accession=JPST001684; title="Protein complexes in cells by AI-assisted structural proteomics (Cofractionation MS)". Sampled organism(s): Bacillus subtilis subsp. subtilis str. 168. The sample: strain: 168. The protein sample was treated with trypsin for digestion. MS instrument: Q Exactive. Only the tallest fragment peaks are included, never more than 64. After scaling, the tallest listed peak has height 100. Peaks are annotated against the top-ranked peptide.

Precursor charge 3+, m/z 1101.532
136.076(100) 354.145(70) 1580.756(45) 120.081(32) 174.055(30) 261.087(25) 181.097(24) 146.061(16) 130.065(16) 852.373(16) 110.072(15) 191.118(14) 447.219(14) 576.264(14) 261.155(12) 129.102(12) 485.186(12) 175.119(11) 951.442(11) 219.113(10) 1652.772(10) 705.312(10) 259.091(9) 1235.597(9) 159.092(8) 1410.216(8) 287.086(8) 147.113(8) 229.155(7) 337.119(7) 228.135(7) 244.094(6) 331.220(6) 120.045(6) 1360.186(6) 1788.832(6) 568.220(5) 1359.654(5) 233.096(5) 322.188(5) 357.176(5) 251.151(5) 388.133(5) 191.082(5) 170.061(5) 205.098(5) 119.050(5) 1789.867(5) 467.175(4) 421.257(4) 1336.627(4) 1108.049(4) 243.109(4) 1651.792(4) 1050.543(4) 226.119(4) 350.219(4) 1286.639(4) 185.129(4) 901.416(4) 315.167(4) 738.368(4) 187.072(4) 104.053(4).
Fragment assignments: 104.053 [immonium M], 110.072 [immonium H], 120.081 [immonium F], 129.102 [y(1)-H2O], 136.076 [immonium Y], 147.113 [y(1)], 159.092 [immonium W], 187.072 [internal EG], 228.135 [internal IN], 233.096 [internal MT], 244.094 [internal NE], 251.151 [internal LH], 259.091 [internal EE], 261.155 [y(2)], 322.188 [internal LHA], 350.219 [internal VLH], 354.145 [b(2)], 357.176 [internal NEI], 421.257 [internal VLHA], 447.219 [y(4)], 467.175 [b(3)-H2O], 485.186 [b(3)], 568.220 [b(4)-H2O], 576.264 [y(5)], 705.312 [y(6)], 852.373 [y(7)], 951.442 [y(8)], 1050.543 [y(20)++], 1235.597 [y(12)], 1336.627 [y(13)], 1580.756 [y(15)], 1651.792 [b(13)]
Peptide candidates:
1. YW[Trp->Kynurenin]MTFNEINVVLHAPFTGGGLVFEEGENK (85%)
2. something else (15%)
PTMs: oxidation to kynurenine on W2
Protein match: Aryl-phospho-beta-D-glucosidase BglH (bglH, P40740)
Position in protein: 169-197
Taxon: Bacillus subtilis
Precursor neutral mass: 3301.574 Da
Order not fixed by the main ion series: Y1-W2, T4-N9, V10-H13, P15-F16, G18-L21, G26-E27